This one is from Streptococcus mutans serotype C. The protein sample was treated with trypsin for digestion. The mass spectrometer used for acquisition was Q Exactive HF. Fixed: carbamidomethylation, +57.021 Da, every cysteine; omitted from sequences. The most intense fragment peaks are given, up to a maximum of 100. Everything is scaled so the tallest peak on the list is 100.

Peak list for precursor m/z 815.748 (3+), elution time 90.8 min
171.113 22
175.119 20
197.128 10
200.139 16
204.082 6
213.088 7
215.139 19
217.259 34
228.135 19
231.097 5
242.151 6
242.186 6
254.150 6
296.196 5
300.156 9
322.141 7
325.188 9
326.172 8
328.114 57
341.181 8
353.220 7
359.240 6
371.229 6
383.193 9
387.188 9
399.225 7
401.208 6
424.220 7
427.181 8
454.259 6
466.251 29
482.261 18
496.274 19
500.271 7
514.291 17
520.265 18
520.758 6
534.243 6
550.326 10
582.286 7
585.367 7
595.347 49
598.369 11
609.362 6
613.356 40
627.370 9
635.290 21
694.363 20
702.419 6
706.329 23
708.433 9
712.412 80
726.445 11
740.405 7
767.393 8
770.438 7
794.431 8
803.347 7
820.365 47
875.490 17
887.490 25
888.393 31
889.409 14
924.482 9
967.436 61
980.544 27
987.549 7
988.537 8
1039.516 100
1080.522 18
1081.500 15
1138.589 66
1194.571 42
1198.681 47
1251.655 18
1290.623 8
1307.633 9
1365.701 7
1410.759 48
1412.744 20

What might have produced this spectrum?
LRQVTNPDDVINLFNATEEEK
ID confidence: 99%

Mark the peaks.
534.24: y4
635.29: y5
706.33: y6
820.37: y7
967.44: y8
1080.52: y9
1194.57: y10
1307.63: y11
598.37: b5
712.41: b6
924.48: b8
1039.52: b9
520.27: b9++
1138.59: b10
1251.66: b11
1365.70: b12
387.19: y3-H2O
803.35: y7-NH3
1290.62: y11-NH3
328.11: internal-PDD
427.18: internal-PDDV

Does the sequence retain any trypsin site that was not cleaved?
The count is 1, after R2.

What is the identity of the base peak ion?
The ion at m/z 1039.516 is b9, corresponding to the first 9 residues (LRQVTNPDD), charge 1+.

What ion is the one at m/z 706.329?
The m/z 706.329 peak is y6, meaning the last 6 residues (ATEEEK), charge 1+.

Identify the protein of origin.
IIABC fructose/xylitol-PTS (fxpC, Q8KWT9), residues 133 to 153; the same sequence is also encoded elsewhere (other genes: 1).